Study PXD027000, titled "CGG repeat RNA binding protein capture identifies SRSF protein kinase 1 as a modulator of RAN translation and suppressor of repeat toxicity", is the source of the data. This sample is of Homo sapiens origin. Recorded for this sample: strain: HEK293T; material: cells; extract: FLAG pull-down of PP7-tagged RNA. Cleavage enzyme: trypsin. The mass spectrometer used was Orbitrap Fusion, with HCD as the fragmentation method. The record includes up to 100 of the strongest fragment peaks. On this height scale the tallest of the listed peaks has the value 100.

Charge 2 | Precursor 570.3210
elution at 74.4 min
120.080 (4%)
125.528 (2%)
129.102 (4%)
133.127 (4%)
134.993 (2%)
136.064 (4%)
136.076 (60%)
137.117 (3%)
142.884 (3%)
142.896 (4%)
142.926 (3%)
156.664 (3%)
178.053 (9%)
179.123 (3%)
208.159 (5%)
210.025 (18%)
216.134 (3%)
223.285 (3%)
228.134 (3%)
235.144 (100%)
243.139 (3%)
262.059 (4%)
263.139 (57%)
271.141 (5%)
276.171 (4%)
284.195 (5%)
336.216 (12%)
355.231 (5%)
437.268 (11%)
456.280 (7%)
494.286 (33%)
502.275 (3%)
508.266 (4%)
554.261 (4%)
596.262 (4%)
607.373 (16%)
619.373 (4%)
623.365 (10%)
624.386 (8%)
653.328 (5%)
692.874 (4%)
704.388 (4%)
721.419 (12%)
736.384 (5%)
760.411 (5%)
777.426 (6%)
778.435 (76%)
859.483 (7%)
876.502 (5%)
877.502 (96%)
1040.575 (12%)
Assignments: 208.159 [y2 +GK(+4)] | 336.216 [y4 +GA] | 437.268 [y5 +T] | 494.286 [y6 +G] | 607.373 [y7 +L] | 721.419 [y8 +N] | 778.435 [y9 +G] | 877.502 [y10 +V] | 1040.575 [y11 +Y] | 263.139 [b2 +VY] | 133.127 [y1-H2O] | 704.388 [y8-NH3] | 760.411 [y9-H2O] | 859.483 [y10-H2O] | 235.144 [a2] | 228.134 [internal-NL] | 271.141 [internal-VGN] | 136.076 [immonium Y]
Shortlist:
  VYVGNLGTGAGK(+4) (99%)
Elemental formula: C50H78[2H]4N14O16
Calculated monoisotopic mass: 1138.6284 Da
Explained intensity: 77%
From protein: Serine/arginine-rich splicing factor 7 (SRSF7, Q16629)
Taxon: Homo sapiens